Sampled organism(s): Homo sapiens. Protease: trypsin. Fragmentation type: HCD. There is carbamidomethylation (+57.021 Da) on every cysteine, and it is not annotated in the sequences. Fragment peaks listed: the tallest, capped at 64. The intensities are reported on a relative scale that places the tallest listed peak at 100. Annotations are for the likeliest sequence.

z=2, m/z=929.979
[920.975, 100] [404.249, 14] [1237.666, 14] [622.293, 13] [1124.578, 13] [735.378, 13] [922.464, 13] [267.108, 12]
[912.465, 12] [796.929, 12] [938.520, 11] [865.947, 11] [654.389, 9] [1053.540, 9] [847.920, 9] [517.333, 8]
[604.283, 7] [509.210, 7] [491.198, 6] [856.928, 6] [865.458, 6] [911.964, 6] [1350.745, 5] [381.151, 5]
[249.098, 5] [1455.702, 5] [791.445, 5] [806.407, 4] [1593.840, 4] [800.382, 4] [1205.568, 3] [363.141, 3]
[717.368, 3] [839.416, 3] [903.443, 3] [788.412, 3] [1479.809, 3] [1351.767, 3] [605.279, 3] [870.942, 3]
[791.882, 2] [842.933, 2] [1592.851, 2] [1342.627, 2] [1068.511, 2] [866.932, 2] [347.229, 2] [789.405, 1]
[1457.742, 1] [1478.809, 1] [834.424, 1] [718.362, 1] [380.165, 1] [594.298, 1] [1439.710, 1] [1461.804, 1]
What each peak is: b2-H2O = 249.098; b2 = 267.108; y3 = 347.229; b3-H2O = 363.141; int(HNQ) = 380.165; b3 = 381.151; y4 = 404.249; b4-H2O = 491.198; b4 = 509.210; y5 = 517.333; a5 = 594.298; b5-H2O = 604.283; b5 = 622.293; y6 = 654.389; b6-H2O = 717.368; b6 = 735.378; y7 = 791.445; y14^2 = 796.929; b14^2 = 800.382; b7 = 806.407; b15-H2O^2 = 847.920; b15^2 = 856.928; y15^2 = 865.458; prec-H2O^2 = 920.975; y8 = 938.520; y9 = 1053.540; b9 = 1068.511; y10 = 1124.578; b10 = 1205.568; y11 = 1237.666; b11 = 1342.627; y12 = 1350.745; b12 = 1455.702; y13 = 1478.809; y14 = 1592.851
Ranked matches: {"EHNQLLADFHHIGSIK": "near certain"}
Modified residues: none | Formula: C83H127N25O24 | Matched intensity: 80% | Bonds covered: 15 of 15 | From protein: Ly6/PLAUR domain-containing protein 4 (LYPD4, Q6UWN0) | Position in protein: 194-209 | Organism: Homo sapiens | Measured neutral mass: 1857.943 Da | Order not fixed by the main ion series: none